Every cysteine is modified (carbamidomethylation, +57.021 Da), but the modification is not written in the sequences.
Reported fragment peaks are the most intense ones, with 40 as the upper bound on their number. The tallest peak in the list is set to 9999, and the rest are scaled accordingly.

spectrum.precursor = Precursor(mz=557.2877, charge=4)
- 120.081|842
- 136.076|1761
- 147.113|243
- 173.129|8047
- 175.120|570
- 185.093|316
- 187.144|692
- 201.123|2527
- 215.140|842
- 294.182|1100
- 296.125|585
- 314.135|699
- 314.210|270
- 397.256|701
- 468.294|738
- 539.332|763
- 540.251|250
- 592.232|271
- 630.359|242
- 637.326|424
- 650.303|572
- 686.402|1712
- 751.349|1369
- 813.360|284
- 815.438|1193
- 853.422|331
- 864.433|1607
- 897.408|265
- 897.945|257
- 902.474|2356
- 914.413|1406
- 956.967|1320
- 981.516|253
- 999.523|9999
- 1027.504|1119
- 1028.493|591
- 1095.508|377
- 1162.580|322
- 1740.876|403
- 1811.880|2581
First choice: SLLTANAHQQYPSEFAAHLK (prob. 99%)
Modifications: none; Monoisotopic mass: 2225.1229 Da; Backbone bonds with an ion: 12 of 19; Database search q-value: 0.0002; From protein: CLIP-associating protein isoform X1 (LOC113500354, A0A7E5W8E6); Observed mass: 2225.122 Da
What each peak is: 999.523 (y9); 173.129 (a2); 1811.880 (y16); 201.123 (b2); 902.474 (y8); 136.076 (immonium Y); 686.402 (y6); 956.967 (y17(2+)); 815.438 (y7); 120.081 (immonium F); 215.140 (int LT); 539.332 (y5); 468.294 (y4); 397.256 (y3); 314.135 (int PSE); 187.144 (int LT-CO); 296.125 (int PSE-H2O); 1162.580 (y10); 185.093 (int PS); 314.210 (b3); 897.945 (y16-NH3(2+)); 981.516 (y9-H2O); 147.113 (y1)

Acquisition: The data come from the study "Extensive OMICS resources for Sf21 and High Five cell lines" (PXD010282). Organisms in this study: Spodoptera frugiperda and Trichoplusia ni. The peptides result from digestion with trypsin. Fragment peaks have been charge-reduced to 1+ wherever their charge could be determined.